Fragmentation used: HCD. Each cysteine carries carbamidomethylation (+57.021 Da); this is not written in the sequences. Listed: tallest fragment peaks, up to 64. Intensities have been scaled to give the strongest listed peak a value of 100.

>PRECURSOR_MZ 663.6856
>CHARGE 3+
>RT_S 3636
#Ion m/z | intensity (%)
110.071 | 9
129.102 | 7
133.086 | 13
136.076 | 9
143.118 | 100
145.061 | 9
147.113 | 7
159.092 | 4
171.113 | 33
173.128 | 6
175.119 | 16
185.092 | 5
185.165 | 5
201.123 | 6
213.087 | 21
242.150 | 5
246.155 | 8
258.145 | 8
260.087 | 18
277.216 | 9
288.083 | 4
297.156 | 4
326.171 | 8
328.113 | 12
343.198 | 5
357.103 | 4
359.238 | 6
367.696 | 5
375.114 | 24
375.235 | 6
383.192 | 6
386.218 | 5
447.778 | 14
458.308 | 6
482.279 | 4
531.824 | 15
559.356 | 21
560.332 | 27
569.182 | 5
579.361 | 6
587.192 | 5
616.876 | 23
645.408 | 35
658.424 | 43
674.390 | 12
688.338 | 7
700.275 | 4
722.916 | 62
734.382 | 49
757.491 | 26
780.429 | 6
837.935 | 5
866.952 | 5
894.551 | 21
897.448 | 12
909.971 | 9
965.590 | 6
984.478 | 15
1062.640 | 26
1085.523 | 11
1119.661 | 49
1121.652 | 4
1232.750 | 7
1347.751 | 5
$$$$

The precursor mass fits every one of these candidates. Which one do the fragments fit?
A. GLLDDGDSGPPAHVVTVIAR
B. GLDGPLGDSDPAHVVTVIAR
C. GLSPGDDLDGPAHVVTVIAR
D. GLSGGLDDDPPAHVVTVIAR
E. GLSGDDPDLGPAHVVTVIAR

Answer E: GLSGDDPDLGPAHVVTVIAR. In terms of matched b and y ions, the counts are 14 for A, 14 for B, 19 for C, 16 for D and 23 for E.

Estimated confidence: high
Annotation:
mz,ion
110.07,immonium H
143.12,a2
145.06,int. SG
171.11,b2
173.13,int. LS-28
175.12,y1
185.09,int. DP-28
201.12,int. LS
213.09,int. DP
246.16,y2
258.15,b3
260.09,int. SGD
288.08,int. GDD
297.16,b4-18
326.17,int. PDL
328.11,int. DDP
359.24,y3
375.11,int. SGDD
383.19,int. PDLG
447.78,y8^2
458.31,y4
531.82,y10^2
559.36,y5
560.33,y11^2
616.88,y12^2
658.42,y6
674.39,y13^2
722.92,y14^2
757.49,y7
780.43,y15^2
837.94,y16^2
894.55,y8
909.97,y18^2
965.59,y9
1062.64,y10
1119.66,y11
1232.75,y12